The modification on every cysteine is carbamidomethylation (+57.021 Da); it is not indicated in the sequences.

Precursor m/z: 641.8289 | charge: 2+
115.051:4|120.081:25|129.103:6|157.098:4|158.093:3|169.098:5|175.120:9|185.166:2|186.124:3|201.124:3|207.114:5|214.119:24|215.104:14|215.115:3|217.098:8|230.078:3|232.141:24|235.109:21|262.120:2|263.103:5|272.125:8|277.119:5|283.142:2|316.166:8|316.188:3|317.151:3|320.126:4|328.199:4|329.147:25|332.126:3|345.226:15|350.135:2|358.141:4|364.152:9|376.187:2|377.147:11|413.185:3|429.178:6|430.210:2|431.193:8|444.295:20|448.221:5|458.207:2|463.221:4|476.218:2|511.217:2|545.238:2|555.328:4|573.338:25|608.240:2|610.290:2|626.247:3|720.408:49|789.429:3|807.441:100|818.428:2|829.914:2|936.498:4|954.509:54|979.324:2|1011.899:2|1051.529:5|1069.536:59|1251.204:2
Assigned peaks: 175.120 is y1, 232.141 is y2, 345.226 is y3, 444.295 is y4, 573.338 is y5, 720.408 is y6, 807.441 is y7, 954.509 is y8, 1069.536 is y9, 115.051 is b2, 214.119 is b3, 329.147 is b4, 476.218 is b5, 158.093 is y1-NH3, 215.115 is y2-NH3, 328.199 is y3-NH3, 555.328 is y5-H2O, 789.429 is y7-H2O, 936.498 is y8-H2O, 458.207 is b5-H2O, 545.238 is b6-H2O, 186.124 is a3, 448.221 is a5, 129.103 is int(GV-CO), 157.098 is int(GV), 207.114 is int(FS-CO), 215.104 is int(VD), 217.098 is int(FS-H2O), 235.109 is int(FS), 263.103 is int(DF), 272.125 is int(GVD), 277.119 is int(FE), 332.126 is int(DFS-H2O), 350.135 is int(DFS), 364.152 is int(SFE), 376.187 is int(FEV), 463.221 is int(SFEV), 511.217 is int(FSFE), 120.081 is immonium F
Putative peptide: GGVDFSFEVIGR
Confidence in the match: 99%
Other possibilities: none
Monoisotopic mass: 1281.6354 Da
Precursor error: +6.2 ppm
Explained intensity: 86%
Residues whose order the peaks leave open: none

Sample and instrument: The material is from Homo sapiens. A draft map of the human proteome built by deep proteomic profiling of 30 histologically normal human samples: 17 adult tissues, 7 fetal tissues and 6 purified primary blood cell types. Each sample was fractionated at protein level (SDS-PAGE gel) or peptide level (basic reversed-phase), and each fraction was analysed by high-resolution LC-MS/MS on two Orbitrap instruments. Experimental condition: clinical group: histologically normal; time: adult; material: liver; extract: basic reversed-phase peptide fractionation; method: basic reversed-phase fractionation, LTQ Orbitrap Velos; fraction: 08. Precursor fragmentation: HCD.